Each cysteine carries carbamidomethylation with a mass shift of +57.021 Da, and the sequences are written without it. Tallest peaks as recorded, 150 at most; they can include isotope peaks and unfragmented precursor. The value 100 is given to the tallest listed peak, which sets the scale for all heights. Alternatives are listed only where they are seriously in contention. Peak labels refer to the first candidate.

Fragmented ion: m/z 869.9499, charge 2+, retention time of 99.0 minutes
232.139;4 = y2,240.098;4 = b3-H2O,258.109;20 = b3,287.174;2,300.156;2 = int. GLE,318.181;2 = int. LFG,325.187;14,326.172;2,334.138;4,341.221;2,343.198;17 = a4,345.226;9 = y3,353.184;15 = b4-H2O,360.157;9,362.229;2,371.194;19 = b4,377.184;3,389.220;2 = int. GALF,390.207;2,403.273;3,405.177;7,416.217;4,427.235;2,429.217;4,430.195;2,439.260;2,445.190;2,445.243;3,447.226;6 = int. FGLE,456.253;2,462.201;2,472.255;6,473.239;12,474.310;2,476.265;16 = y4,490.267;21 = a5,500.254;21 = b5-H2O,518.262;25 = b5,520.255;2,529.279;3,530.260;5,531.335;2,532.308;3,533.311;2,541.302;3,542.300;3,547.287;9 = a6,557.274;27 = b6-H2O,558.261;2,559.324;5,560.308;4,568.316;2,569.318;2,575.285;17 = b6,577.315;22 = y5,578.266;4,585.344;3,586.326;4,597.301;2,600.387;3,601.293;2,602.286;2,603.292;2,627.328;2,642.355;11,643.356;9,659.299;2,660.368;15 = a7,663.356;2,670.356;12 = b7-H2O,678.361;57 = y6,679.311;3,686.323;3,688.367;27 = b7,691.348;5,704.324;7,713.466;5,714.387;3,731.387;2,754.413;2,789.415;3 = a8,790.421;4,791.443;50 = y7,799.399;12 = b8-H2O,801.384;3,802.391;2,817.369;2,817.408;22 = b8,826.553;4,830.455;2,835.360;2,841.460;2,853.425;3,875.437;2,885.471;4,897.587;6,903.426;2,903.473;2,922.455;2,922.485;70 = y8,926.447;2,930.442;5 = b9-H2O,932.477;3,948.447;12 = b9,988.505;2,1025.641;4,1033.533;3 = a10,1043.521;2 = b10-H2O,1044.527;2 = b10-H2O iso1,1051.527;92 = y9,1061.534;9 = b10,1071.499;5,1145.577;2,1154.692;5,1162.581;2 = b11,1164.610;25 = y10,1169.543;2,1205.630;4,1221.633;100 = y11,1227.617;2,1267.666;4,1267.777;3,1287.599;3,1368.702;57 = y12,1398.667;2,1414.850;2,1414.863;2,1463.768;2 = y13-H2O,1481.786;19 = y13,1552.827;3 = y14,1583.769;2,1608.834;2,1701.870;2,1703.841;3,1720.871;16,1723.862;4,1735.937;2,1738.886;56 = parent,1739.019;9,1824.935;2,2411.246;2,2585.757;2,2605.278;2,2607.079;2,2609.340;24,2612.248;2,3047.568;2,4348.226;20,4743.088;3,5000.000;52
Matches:
1. EGALFGLEMLTTMLGR 0.99
Mods: none | Elemental formula: C76H127N19O23S2 | Calculated monoisotopic mass: 1737.8794 Da | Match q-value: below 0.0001 | Stretches of unproven order: E1-G2, G15-R16
Apparently also in the isolation window: GPAVFLEQAIIQLALR/2 at m/z 870.02, with 325.187 (b4); 472.255 (b5); 585.344 (b6); 600.387 (y5); 713.466 (y6); 714.387 (b7); 826.553 (y7); 897.587 (y8); 1025.641 (y9); 1154.692 (y10); 1267.777 (y11); 1414.850 (y12)

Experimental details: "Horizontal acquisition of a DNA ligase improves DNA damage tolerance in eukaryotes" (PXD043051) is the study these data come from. Derived from Adineta vaga. Digestion enzyme: trypsin. These spectra were measured on timsTOF Pro.